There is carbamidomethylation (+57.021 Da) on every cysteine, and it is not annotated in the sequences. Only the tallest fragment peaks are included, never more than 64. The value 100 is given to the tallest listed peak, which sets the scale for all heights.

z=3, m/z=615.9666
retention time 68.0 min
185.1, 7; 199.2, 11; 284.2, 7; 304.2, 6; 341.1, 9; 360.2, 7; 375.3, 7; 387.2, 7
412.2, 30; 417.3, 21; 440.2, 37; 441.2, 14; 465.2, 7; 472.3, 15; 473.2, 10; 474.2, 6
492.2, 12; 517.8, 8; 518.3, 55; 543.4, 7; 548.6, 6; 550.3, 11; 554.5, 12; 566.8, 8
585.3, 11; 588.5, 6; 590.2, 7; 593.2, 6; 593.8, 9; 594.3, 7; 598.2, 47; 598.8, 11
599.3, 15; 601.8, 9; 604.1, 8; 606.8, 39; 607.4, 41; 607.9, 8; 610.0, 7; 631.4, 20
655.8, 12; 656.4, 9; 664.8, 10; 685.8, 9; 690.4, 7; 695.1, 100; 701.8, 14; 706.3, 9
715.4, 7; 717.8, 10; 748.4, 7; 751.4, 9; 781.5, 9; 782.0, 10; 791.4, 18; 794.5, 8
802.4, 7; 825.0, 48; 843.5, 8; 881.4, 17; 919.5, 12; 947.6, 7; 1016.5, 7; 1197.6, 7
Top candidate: ENDVPSHSVSYITLER [99%]
Chemical formula: C79H124N22O29
Error: -6.8 ppm
Share of listed intensity explained: 41%
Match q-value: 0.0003
Protein match: Uncharacterized protein (AB1Y20_017069, A0AB34IB48)
Measured neutral mass: 1844.878 Da
Residues whose order the peaks leave open: E1-V4, P5-V9, E15-R16
What each peak is:
695.1 y12++
518.3 y4
440.2 b4-H2O
417.3 y3
631.4 y5
881.4 y7
441.2 b4-H2O 13C
655.8 b12-H2O++
664.8 b12++
341.1 b3-H2O
685.8 y12-H2O++
751.4 a7
706.3 b13-H2O++
593.8 y10-H2O++
794.5 y6
517.8 b10-H2O++
947.6 b9-H2O
610.0 precursor-H2O+++
1197.6 b11-H2O
715.4 b13++
304.2 y2

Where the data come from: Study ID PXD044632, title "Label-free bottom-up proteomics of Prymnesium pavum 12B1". The biological source of the sample is Prymnesium parvum. Experimental condition: strain: 12B1; material: lyophilized cell pellet; extract: tryptic peptides (urea/SDS lysate). Digest: trypsin. Spectra were acquired by CID fragmentation; the instrument was Orbitrap Fusion. The fragment scans are low resolution (about ±0.5 m/z).